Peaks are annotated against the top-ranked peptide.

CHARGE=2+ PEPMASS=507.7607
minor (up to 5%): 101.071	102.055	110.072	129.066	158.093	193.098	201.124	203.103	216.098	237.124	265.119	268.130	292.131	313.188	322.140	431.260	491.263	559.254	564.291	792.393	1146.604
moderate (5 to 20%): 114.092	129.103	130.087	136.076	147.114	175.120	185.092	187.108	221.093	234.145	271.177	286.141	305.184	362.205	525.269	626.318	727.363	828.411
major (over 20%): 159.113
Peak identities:
147.114 y1 +K
234.145 y2 +S
305.184 y3 +A
362.205 y4 +G
525.269 y5 +Y
626.318 y6 +T
727.363 y7 +T
828.411 y8 +T
187.108 b2 +SV
129.103 y1-18
130.087 y1-17
159.113 a2
101.071 internal-GA-28
129.066 internal-GA
185.092 internal-TT-18
193.098 internal-YG-28
201.124 internal-VT
203.103 internal-TT
216.098 internal-GAS
221.093 internal-YG
237.124 internal-TY-28
265.119 internal-TY
292.131 internal-YGA
322.140 internal-TYG
136.076 Y immonium
Likeliest peptide: SVTTTYGASK
Confidence: 0.99
PTMs: none
Formula: C43H71N11O17
Monoisotopic mass: 1013.5029 Da
Precursor error: +3.8 ppm
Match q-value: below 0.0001

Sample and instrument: The sample was digested using trypsin. The mass spectrometer was Q Exactive.